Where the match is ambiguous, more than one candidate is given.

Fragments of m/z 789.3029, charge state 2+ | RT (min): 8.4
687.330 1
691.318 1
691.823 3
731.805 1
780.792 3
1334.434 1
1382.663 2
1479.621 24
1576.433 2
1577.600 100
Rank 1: RRS[+79.9663]S[+79.9663]DEDAAGEPK (uncertain)
Neutral mass: 1576.591 Da
Fragment ions:
- y(7), 687.330
- precursor-NH3²⁺, 780.792
- b(11), 1334.434
- precursor, 1577.600

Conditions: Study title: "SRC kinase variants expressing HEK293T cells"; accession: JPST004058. Derived from Homo sapiens. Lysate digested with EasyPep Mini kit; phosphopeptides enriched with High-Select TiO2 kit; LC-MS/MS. The sample: strain: HEK293T; material: cell lysate; extract: TiO2 phosphopeptide enrichment. Enzymatic digestion was performed using trypsin.